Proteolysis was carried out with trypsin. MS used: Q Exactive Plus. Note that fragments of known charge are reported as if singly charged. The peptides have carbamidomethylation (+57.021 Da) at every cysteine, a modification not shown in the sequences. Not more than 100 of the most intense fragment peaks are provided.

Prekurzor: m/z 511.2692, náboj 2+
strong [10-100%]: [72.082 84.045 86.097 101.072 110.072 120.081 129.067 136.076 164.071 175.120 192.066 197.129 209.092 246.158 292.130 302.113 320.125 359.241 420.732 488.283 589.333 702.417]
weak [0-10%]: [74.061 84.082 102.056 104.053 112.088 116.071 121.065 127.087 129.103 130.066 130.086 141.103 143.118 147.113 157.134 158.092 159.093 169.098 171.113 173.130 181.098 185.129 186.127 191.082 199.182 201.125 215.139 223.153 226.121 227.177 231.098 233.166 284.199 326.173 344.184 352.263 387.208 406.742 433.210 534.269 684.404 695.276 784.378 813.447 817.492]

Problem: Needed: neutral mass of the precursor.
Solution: A neutral mass of 1020.524 Da follows from (m/z − 1.00728) × 2.

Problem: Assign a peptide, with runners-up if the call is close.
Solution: (fo)-YQLTELAR
Certainty: 90%
Also possible: none close

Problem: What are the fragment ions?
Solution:
- immonium T, 74.061
- immonium E-H2O, 84.045
- immonium L/I, 86.097
- immonium Q, 101.072
- immonium E, 102.056
- immonium R-NH3, 112.088
- immonium Y, 136.076
- int(LA-CO), 157.134
- y1-NH3, 158.092
- a1, 164.071
- y1, 175.120
- int(LA), 185.129
- b1, 192.066
- int(LT-H2O), 197.129
- int(LT), 215.139
- int(TE), 231.098
- y2, 246.158
- a2, 292.130
- b2-H2O, 302.113
- b2, 320.125
- int(LTE-H2O), 326.173
- int(LTE), 344.184
- y3, 359.241
- b3, 433.210
- y4, 488.283
- y5, 589.333
- y6-H2O, 684.404
- y6, 702.417
- y7-NH3, 813.447

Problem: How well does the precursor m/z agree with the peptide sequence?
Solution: By calculation the m/z is 511.2693, which means an error of -0.2 ppm.

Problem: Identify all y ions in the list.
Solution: y1, y2, y3, y4, y5 and y6.

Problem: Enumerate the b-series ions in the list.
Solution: b1, b2 and b3.